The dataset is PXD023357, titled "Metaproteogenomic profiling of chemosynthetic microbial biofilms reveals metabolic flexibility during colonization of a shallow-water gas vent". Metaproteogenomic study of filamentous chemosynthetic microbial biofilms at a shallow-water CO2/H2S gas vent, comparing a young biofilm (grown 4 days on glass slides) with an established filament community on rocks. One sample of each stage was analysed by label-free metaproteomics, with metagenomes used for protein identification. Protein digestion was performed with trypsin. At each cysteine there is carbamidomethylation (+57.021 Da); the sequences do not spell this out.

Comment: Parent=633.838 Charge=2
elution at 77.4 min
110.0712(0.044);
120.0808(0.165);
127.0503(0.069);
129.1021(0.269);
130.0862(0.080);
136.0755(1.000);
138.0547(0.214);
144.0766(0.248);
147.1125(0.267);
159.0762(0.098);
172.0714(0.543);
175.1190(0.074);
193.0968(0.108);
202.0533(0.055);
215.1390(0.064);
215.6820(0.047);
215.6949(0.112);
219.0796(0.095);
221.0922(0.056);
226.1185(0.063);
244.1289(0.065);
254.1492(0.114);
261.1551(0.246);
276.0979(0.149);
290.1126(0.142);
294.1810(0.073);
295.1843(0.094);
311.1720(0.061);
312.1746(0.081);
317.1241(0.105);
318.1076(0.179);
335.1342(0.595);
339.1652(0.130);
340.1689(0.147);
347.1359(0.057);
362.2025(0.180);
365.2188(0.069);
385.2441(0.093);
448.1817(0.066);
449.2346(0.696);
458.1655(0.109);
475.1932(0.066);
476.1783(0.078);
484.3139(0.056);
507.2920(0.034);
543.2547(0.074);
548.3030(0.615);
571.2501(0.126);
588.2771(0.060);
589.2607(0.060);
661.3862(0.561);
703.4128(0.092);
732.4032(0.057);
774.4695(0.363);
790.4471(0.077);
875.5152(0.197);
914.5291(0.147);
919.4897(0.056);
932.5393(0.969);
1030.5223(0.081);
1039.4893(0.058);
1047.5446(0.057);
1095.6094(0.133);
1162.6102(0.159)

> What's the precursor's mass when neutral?
1265.661 Da, from (m/z − 1.00728) × 2.

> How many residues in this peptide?
A total of 12 residues.

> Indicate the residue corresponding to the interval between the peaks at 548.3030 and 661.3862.
Here the gap is 113.0832, a match for leucine or isoleucine (L/I) with its residue mass of 113.0841.

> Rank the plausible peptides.
1. NGYGTLIVSTNK, 99%

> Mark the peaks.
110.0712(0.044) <none>;
120.0808(0.165) <none>;
127.0503(0.069) <none>;
129.1021(0.269) <y1-18>;
130.0862(0.080) <y1-17>;
136.0755(1.000) <Y immonium>;
138.0547(0.214) <none>;
144.0766(0.248) <a2>;
147.1125(0.267) <y1>;
159.0762(0.098) <int GT>;
172.0714(0.543) <b2>;
175.1190(0.074) <none>;
193.0968(0.108) <int GY-28>;
202.0533(0.055) <none>;
215.1390(0.064) <int TL>;
215.6820(0.047) <none>;
215.6949(0.112) <none>;
219.0796(0.095) <none>;
221.0922(0.056) <int GY>;
226.1185(0.063) <none>;
244.1289(0.065) <y2-17>;
254.1492(0.114) <none>;
261.1551(0.246) <y2>;
276.0979(0.149) <none>;
290.1126(0.142) <none>;
294.1810(0.073) <none>;
295.1843(0.094) <none>;
311.1720(0.061) <none>;
312.1746(0.081) <none>;
317.1241(0.105) <b3-18>;
318.1076(0.179) <b3-17>;
335.1342(0.595) <b3>;
339.1652(0.130) <none>;
340.1689(0.147) <none>;
347.1359(0.057) <none>;
362.2025(0.180) <y3>;
365.2188(0.069) <none>;
385.2441(0.093) <int GTLI>;
448.1817(0.066) <none>;
449.2346(0.696) <y4>;
458.1655(0.109) <none>;
475.1932(0.066) <b5-18>;
476.1783(0.078) <b5-17>;
484.3139(0.056) <none>;
507.2920(0.034) <none>;
543.2547(0.074) <none>;
548.3030(0.615) <y5>;
571.2501(0.126) <none>;
588.2771(0.060) <b6-18>;
589.2607(0.060) <b6-17>;
661.3862(0.561) <y6>;
703.4128(0.092) <none>;
732.4032(0.057) <none>;
774.4695(0.363) <y7>;
790.4471(0.077) <none>;
875.5152(0.197) <y8>;
914.5291(0.147) <y9-18>;
919.4897(0.056) <none>;
932.5393(0.969) <y9>;
1030.5223(0.081) <none>;
1039.4893(0.058) <none>;
1047.5446(0.057) <none>;
1095.6094(0.133) <y10>;
1162.6102(0.159) <none>

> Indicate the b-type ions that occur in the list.
b2 and b3.

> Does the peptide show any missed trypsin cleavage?
Missed sites: 0.